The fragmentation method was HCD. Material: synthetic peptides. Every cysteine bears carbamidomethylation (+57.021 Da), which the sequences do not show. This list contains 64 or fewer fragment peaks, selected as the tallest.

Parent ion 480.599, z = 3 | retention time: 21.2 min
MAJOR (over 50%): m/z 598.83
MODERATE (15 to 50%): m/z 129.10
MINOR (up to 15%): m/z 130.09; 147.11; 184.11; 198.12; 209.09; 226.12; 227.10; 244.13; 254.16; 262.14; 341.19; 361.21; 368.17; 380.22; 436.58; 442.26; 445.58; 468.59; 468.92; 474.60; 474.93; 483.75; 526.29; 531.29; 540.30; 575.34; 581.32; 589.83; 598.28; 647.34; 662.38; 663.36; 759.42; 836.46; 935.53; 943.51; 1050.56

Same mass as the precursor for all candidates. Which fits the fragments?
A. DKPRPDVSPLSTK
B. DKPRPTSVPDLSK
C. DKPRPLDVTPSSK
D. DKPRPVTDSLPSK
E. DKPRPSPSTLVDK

DKPRPSPSTLVDK, candidate E. In terms of matched b and y ions, the counts are 6 for A, 6 for B, 6 for C, 6 for D and 14 for E.

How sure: confident
What each peak is: y1-H2O = 129.10, y1-NH3 = 130.09, y1 = 147.11, b2-H2O = 226.12, b2-NH3 = 227.10, b2 = 244.13, int PR = 254.16, y2 = 262.14, y3 = 361.21, y7^2 = 380.22, y12^3 = 442.26, parent-H2O^3 = 474.60, parent-NH3^3 = 474.93, b9^2 = 483.75, b10-H2O^2 = 531.29, b10^2 = 540.30, y5 = 575.34, b11-NH3^2 = 581.32, b11^2 = 589.83, y11^2 = 598.83, b12^2 = 647.34, y6 = 662.38, b6-H2O = 663.36, y7 = 759.42, y9 = 943.51